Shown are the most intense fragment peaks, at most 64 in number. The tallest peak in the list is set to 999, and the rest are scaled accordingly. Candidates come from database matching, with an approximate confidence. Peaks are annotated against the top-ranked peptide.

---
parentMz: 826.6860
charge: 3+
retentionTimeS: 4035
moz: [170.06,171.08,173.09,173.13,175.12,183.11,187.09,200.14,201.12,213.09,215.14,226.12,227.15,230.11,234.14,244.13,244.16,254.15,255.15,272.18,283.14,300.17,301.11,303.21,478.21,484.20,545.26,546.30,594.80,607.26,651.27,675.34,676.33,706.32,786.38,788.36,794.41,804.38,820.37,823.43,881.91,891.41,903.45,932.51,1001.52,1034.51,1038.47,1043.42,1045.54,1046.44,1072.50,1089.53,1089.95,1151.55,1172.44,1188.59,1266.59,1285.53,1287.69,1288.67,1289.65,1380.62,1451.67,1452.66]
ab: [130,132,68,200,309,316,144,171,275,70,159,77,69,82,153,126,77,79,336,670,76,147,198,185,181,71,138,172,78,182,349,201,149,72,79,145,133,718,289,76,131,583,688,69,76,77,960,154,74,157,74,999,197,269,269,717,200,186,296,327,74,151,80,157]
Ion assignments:
a2+ 272.18
y6+ 651.27
y1+ 175.12
y10+ 1172.44
y19++ 1089.95
y11+ 1285.53
y18++ 1046.44
y9+ 1043.42
b2+ 300.17
Plausible peptides: {"WISPDEAAEH(cam)LENYDGC(cam)MAGR": "very weak"}

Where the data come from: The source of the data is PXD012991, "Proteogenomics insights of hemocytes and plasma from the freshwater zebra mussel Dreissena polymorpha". Sample species: Dreissena polymorpha. Cleaved with trypsin. The instrument in this experiment was Q Exactive.